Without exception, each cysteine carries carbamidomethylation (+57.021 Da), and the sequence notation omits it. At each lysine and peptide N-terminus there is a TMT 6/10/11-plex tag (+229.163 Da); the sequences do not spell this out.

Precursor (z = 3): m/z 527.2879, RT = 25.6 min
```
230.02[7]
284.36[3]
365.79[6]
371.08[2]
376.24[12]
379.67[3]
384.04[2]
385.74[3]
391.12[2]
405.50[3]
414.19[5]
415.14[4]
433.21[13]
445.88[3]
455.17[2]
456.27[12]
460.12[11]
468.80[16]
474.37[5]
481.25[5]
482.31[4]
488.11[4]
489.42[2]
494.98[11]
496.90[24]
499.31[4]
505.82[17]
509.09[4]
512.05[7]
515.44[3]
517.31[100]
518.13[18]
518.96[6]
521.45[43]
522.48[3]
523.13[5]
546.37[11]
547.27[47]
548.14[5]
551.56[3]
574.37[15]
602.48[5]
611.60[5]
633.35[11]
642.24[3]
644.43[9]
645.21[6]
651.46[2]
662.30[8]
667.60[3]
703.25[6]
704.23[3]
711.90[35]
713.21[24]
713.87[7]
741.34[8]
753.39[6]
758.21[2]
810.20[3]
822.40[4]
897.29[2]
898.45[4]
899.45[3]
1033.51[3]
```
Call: RICVCDNGK (99%)
Modified residues: only the fixed ones; Molecular formula: C59[13C]8H116N18[15N]2O19S2; Theoretical neutral mass: 1578.8376 Da; Explained intensity: 45%; Backbone bonds with an ion: 6 of 8; Protein: Collagen alpha-1(I) chain (COL1A1, P02452); Location: 59-67; Protein's organism: Homo sapiens; Residues whose order the peaks leave open: R1-I2, C3-V4
Assigned peaks: y1 = 376.24 | b4++ = 379.67 | y2 = 433.21 | b5++ = 460.12 | b2-H2O = 481.25 | b2 = 499.31 | b6++ = 517.31 | parent-H2O+++ = 521.45 | y3 = 547.27 | y3 iso1 = 548.14 | b7++ = 574.37 | y4 = 662.30 | b4-NH3 = 741.34 | y5 = 822.40 | b6 = 1033.51

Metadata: The sample was taken from Homo sapiens. Cleaved with trypsin. Precursors were fragmented using CID; instrument: Orbitrap Fusion. Low-resolution MS/MS; allow 0.5 m/z on fragment masses.